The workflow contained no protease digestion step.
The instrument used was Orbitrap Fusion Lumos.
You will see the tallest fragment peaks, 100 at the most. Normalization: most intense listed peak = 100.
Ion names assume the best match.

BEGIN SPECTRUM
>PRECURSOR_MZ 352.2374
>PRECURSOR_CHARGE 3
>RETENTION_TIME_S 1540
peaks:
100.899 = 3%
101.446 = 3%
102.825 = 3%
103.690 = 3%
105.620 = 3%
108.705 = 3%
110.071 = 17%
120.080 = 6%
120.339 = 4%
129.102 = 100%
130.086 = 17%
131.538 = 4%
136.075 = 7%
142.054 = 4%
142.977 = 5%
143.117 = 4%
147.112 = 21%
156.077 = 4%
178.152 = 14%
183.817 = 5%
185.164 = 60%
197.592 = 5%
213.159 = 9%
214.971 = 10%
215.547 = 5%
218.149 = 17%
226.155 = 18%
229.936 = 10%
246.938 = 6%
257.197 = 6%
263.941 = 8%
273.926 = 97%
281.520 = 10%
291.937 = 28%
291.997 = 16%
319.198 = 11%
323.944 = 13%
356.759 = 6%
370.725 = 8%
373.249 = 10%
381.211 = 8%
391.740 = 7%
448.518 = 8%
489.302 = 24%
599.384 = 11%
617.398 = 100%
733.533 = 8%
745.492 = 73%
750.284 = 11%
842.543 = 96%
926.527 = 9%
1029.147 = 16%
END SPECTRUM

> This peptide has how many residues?
The peptide has 10 residues.

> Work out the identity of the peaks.
y1-H2O+ 129.102, y1-NH3+ 130.086, y1+ 147.112, a2+ 185.164, b2+ 213.159, y2+ 218.149, internal PK 226.155, internal KK 257.197, y8+++ 281.520, y3+ 319.198, y7++ 373.249, y5+ 489.302, y6-H2O+ 599.384, y6+ 617.398, y7+ 745.492, y8+ 842.543

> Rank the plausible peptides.
VLPKKGLTAK, very high, 99%